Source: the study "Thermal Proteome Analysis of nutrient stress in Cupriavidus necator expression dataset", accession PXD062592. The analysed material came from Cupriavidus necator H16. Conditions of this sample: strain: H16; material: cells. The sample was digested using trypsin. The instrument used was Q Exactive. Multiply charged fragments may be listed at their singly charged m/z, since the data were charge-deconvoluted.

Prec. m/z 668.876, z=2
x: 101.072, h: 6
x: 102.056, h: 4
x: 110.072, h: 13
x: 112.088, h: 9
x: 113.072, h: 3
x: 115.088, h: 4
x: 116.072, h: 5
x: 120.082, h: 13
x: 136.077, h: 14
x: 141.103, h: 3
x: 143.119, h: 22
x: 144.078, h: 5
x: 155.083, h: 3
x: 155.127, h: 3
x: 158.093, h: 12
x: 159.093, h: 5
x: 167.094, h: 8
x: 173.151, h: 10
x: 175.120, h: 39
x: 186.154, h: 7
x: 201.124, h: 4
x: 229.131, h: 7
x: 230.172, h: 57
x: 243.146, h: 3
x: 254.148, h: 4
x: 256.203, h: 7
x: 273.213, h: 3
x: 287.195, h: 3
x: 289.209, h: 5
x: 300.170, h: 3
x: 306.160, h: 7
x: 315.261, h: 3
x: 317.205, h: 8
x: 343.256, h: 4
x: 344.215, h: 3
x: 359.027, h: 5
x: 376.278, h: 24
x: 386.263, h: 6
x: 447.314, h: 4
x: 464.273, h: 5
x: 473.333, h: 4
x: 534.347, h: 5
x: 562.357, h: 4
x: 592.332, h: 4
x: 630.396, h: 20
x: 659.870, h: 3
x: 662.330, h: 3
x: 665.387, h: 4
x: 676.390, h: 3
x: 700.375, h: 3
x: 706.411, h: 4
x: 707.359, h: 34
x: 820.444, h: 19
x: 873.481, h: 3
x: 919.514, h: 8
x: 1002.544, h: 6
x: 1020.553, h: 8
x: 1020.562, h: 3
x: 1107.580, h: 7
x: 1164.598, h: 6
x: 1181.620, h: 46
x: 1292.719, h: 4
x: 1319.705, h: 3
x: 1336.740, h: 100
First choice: [TMT6plex]-SFQDLVTAAR
Chance of being right: 0.99
PTMs: a TMT 6/10/11-plex tag on the N-terminus
Monoisotopic mass: 1335.7350 Da
Protein match: Probable extra-cytoplasmic solute receptor (H16_B2439, Q0JYF3)
Protein's organism: Cupriavidus necator
Precursor neutral mass: 1335.737 Da
Order taken from the database: none
Ions assigned:
x: 101.072, h: 6, annotation: imm(Q)
x: 102.056, h: 4, annotation: ?
x: 110.072, h: 13, annotation: ?
x: 112.088, h: 9, annotation: imm(R-NH3)
x: 113.072, h: 3, annotation: ?
x: 115.088, h: 4, annotation: ?
x: 116.072, h: 5, annotation: ?
x: 120.082, h: 13, annotation: imm(F)
x: 136.077, h: 14, annotation: ?
x: 141.103, h: 3, annotation: ?
x: 143.119, h: 22, annotation: ?
x: 144.078, h: 5, annotation: ?
x: 155.083, h: 3, annotation: ?
x: 155.127, h: 3, annotation: ?
x: 158.093, h: 12, annotation: y1-NH3
x: 159.093, h: 5, annotation: ?
x: 167.094, h: 8, annotation: ?
x: 173.151, h: 10, annotation: ?
x: 175.120, h: 39, annotation: y1
x: 186.154, h: 7, annotation: ?
x: 201.124, h: 4, annotation: ?
x: 229.131, h: 7, annotation: y2-NH3
x: 230.172, h: 57, annotation: whole tag
x: 243.146, h: 3, annotation: ?
x: 254.148, h: 4, annotation: ?
x: 256.203, h: 7, annotation: ?
x: 273.213, h: 3, annotation: ?
x: 287.195, h: 3, annotation: ?
x: 289.209, h: 5, annotation: a1
x: 300.170, h: 3, annotation: y3-NH3
x: 306.160, h: 7, annotation: ?
x: 315.261, h: 3, annotation: ?
x: 317.205, h: 8, annotation: b1
x: 343.256, h: 4, annotation: ?
x: 344.215, h: 3, annotation: ?
x: 359.027, h: 5, annotation: ?
x: 376.278, h: 24, annotation: ?
x: 386.263, h: 6, annotation: ?
x: 447.314, h: 4, annotation: ?
x: 464.273, h: 5, annotation: b2
x: 473.333, h: 4, annotation: ?
x: 534.347, h: 5, annotation: ?
x: 562.357, h: 4, annotation: ?
x: 592.332, h: 4, annotation: b3
x: 630.396, h: 20, annotation: y6
x: 659.870, h: 3, annotation: parent-H2O 2+
x: 662.330, h: 3, annotation: ?
x: 665.387, h: 4, annotation: ?
x: 676.390, h: 3, annotation: ?
x: 700.375, h: 3, annotation: ?
x: 706.411, h: 4, annotation: ?
x: 707.359, h: 34, annotation: b4
x: 820.444, h: 19, annotation: b5
x: 873.481, h: 3, annotation: y8
x: 919.514, h: 8, annotation: b6
x: 1002.544, h: 6, annotation: b7-H2O
x: 1020.553, h: 8, annotation: b7
x: 1020.562, h: 3, annotation: ?
x: 1107.580, h: 7, annotation: ?
x: 1164.598, h: 6, annotation: ?
x: 1181.620, h: 46, annotation: ?
x: 1292.719, h: 4, annotation: ?
x: 1319.705, h: 3, annotation: ?
x: 1336.740, h: 100, annotation: parent